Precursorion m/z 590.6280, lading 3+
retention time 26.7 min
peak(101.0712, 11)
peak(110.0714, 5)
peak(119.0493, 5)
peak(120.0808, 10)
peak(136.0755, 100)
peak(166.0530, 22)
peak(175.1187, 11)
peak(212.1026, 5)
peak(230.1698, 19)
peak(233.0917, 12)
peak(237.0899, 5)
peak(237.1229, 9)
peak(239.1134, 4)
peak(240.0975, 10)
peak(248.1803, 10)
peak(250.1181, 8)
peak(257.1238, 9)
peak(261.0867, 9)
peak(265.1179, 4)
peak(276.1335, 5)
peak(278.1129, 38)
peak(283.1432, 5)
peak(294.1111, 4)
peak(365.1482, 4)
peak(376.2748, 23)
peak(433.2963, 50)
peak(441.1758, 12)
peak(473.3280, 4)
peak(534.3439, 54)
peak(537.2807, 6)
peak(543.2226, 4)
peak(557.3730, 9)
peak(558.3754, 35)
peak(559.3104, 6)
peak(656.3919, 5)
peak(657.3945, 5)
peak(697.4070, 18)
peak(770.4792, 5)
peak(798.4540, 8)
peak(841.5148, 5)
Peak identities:
y1+ +K[TMT6plex] 376.2748
y2+ +G 433.2963
y3+ +T 534.3439
y4+ +Y 697.4070
y5+ +T 798.4540
b2+ +YN 278.1129
b3+ +Y 441.1758
b2-NH3+ 261.0867
a2+ 250.1181
internal TY-CO 237.1229
internal QQ 257.1238
internal TY 265.1179
internal FQ 276.1335
imm. Q 101.0712
imm. F 120.0808
imm. Y 136.0755
intact tag 230.1698
Candidates:
- YNYFQQQTYTGK[TMT6plex] (99%)
Calculated mass: 1768.8623 Da | Mass error: -0.1 ppm | Share of listed intensity explained: 68% | Cleavages seen: 7 of 11 | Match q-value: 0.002 | Residues whose order the peaks leave open: Y1-N2, F4-Q7

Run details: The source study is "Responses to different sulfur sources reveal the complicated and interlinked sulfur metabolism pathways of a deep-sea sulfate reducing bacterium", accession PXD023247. Sample from Oceanidesulfovibrio marinus. The sample: run type: fraction series; strain: CS1; material: cells. Enzyme: trypsin. The mass spectrometer used was Q Exactive Plus, with HCD as the fragmentation method.